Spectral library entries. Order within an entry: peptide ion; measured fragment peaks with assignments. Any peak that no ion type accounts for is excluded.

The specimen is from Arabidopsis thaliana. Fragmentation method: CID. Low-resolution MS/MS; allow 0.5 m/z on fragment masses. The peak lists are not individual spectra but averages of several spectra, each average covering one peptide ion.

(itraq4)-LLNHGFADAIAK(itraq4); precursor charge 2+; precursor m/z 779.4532
mass:362.33, i:302, ann:y_2
mass:475.37, i:107, ann:y_3
mass:594.44, i:337, ann:y_10++ or a_4
mass:622.41, i:402, ann:b_4
mass:732.47, i:286, ann:y_6
mass:826.49, i:223, ann:b_6
mass:936.54, i:999, ann:y_8
mass:937.54, i:421, ann:y_8 13C
mass:1012.53, i:663, ann:b_8
mass:1013.56, i:307, ann:b_8 13C
mass:1073.58, i:485, ann:y_9
mass:1074.57, i:226, ann:y_9 13C
mass:1083.60, i:135, ann:b_9
mass:1084.60, i:74, ann:b_9 13C
mass:1187.63, i:261, ann:y_10
mass:1188.65, i:129, ann:y_10 13C
mass:1196.65, i:275, ann:b_10
mass:1197.64, i:149, ann:b_10 13C
mass:1267.70, i:206, ann:b_11
mass:1268.70, i:105, ann:b_11 13C
Confidence: 99%